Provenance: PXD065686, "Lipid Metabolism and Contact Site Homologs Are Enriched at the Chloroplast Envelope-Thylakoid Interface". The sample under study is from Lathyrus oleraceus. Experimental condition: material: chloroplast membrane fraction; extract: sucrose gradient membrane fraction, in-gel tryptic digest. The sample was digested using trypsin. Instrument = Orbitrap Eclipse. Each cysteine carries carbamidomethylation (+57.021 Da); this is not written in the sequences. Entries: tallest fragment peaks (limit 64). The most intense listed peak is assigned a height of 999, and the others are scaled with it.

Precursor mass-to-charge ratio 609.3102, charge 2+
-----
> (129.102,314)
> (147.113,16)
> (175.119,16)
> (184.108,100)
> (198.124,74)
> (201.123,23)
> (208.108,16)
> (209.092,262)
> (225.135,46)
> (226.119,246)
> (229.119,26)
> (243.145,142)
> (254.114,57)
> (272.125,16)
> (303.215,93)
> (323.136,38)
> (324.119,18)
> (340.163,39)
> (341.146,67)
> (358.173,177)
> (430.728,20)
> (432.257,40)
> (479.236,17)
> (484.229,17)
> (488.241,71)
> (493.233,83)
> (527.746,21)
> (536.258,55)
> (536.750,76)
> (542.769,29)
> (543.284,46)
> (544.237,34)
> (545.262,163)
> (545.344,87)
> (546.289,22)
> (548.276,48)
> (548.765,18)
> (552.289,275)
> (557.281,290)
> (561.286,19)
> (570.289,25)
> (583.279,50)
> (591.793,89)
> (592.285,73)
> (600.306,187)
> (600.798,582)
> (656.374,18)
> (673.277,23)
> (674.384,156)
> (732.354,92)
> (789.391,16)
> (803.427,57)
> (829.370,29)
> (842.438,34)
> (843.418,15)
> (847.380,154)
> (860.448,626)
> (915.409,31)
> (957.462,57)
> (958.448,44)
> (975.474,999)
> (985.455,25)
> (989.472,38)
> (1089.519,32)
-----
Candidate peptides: {"NKDGEELERK": "99%"}
Modifications: none
Elemental formula: C49H84N16O20
Calculated monoisotopic mass: 1216.6048 Da
Bonds covered: 9 of 9
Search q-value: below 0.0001
Protein's organism: Pisum sativum
Neutral mass: 1216.606 Da
Peak labels:
ion	m/z
y1	147.113
y2	303.215
y3	432.257
y4	545.344
y5	674.384
y6	803.427
y7	860.448
y7 2+	430.728
y8	975.474
y8 2+	488.241
y9 2+	552.289
b2	243.145
b3	358.173
b5	544.237
b6	673.277
b8	915.409
b9 2+	536.258
y1-H2O	129.102
y5-H2O	656.374
y7-H2O	842.438
y7-NH3	843.418
y8-H2O	957.462
y8-NH3	958.448
y8-H2O 2+	479.236
y9-H2O 2+	543.284
b2-H2O	225.135
b2-NH3	226.119
b3-H2O	340.163
b3-NH3	341.146
b9-NH3 2+	527.746
p-H2O 2+	600.306
p-NH3 2+	600.798